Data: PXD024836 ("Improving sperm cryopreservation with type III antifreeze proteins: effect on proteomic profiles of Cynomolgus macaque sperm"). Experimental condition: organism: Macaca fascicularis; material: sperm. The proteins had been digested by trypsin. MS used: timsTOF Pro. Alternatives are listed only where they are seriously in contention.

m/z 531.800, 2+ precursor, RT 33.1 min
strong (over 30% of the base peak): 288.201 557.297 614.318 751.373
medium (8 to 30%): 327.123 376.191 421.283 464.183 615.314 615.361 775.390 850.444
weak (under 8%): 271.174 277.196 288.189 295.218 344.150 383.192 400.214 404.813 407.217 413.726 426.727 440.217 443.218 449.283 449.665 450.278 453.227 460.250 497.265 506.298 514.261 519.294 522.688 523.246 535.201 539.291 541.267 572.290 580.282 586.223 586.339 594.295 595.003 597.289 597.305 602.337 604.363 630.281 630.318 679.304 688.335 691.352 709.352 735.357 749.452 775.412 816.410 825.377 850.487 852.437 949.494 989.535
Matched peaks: y2-NH3 (271.174) | y2 (288.201) | y7++ (376.191) | y4-NH3 (443.218) | b4 (449.283) | y4 (460.250) | b5 (506.298) | y5-H2O (539.291) | y5 (557.297) | y6-NH3 (597.289) | y6 (614.318) | y7 (751.373) | b8 (775.412) | y8 (850.444)
Peptide call: LVVHGPGDLR
Confidence in the match: 99%
Chemical formula: C47H79N15O13 | Calculated mass: 1061.5982 Da | Matched intensity: 52% | Cleavages seen: 6 of 9 | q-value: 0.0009 | Observed mass: 1061.585 Da